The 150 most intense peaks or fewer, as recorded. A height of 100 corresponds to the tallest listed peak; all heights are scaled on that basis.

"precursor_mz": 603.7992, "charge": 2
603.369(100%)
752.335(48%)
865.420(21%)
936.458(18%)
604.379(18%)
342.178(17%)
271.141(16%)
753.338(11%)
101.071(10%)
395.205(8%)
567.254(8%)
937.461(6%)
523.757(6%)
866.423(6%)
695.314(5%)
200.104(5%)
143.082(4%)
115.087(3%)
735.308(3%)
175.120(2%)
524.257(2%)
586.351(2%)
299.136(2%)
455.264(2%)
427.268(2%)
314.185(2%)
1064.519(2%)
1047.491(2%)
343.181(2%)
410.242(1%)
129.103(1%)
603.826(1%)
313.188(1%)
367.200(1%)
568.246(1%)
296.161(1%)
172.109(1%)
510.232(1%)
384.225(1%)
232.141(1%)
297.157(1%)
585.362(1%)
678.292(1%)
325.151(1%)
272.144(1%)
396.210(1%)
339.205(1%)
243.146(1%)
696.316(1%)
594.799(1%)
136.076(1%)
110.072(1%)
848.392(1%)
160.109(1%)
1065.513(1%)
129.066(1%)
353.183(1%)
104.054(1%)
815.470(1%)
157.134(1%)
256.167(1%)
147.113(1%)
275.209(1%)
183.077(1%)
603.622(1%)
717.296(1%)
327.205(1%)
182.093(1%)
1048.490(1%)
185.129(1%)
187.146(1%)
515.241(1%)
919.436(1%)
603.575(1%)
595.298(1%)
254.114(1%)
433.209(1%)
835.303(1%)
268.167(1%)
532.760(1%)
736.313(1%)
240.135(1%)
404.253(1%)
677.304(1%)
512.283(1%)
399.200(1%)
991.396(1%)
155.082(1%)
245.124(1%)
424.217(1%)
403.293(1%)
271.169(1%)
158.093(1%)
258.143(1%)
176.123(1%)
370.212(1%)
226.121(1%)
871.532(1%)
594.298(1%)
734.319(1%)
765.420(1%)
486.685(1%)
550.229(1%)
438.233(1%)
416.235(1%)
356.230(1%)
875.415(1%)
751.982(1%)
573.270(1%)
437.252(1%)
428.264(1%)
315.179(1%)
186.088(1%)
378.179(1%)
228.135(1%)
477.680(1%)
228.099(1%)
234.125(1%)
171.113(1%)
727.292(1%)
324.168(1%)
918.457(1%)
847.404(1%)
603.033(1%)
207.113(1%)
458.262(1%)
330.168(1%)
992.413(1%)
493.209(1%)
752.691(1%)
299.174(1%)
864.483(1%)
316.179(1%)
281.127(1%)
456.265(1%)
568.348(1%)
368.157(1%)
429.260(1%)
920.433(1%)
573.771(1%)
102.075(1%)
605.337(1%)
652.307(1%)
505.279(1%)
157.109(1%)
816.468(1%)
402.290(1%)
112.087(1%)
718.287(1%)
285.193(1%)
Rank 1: AAQAIGQGDYGR
Estimated probability: 99%
Not ruled out: nothing close
Modified residues: none
Calculated mass: 1205.5789 Da
Precursor mass error: +4.1 ppm
Share of listed intensity explained: 59%
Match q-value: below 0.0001
Protein: histidine kinase (DVU_0013, Q72G47)
Species: Nitratidesulfovibrio vulgaris
Measured neutral mass: 1205.584 Da
Order not shown by the fragments: none
Fragment annotation: y7 752.335, y8 865.420, y9 936.458, b4 342.178, b3 271.141, y7 M+1 753.338, immonium Q 101.071, y3 395.205, y5 567.254, y9 M+1 937.461, y10-H2O²⁺ 523.757, y8 M+1 866.423, y6 695.314, internal AQ 200.104, b2 143.082, a2 115.087, y7-NH3 735.308, y1 175.120, y10-H2O²⁺ M+1 524.257, b5 455.264, a5 427.268, a4 314.185, y10 1064.519, y10-NH3 1047.491, b4 M+1 343.181, internal QAI 313.188, internal AQ-CO 172.109, y4 510.232, internal AQAI 384.225, y2 232.141, y6-NH3 678.292, b4-NH3 325.151, b3 M+1 272.144, y3 M+1 396.210, a3 243.146, y6 M+1 696.316, p-H2O²⁺ 594.799, immonium Y 136.076, y8-NH3 848.392, y10 M+1 1065.513, internal AI-CO 157.134, y10-NH3 M+1 1048.490, internal AI 185.129, y9-NH3 919.436, p-H2O²⁺ M+1 595.298, b3-NH3 254.114, y8²⁺ 433.209, y10²⁺ 532.760, y7-NH3 M+1 736.313, y6-H2O 677.304, b6 512.283, y1-NH3 158.093, y1 M+1 176.123, internal QAIG 370.212, y7-H2O 734.319, y5-NH3 550.229, b5-NH3 438.233, b5-H2O 437.252, internal GQ 186.088, y3-NH3 378.179, internal IG 171.113, b4-H2O 324.168, y8-H2O 847.404, y4-NH3 493.209, internal IGQ 299.174, b5 M+1 456.265, y7-NH3²⁺ 368.157, y9-NH3 M+1 920.433, immonium Q M+1 102.075, y1-H2O 157.109, immonium R-NH3 112.087

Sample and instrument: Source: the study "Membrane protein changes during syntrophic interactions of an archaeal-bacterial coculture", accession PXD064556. Organisms in this study: Nitratidesulfovibrio vulgaris str. Hildenborough and Methanococcus maripaludis S2. The protease used was trypsin. MS instrument: Orbitrap Exploris 480 | fragmentation: HCD.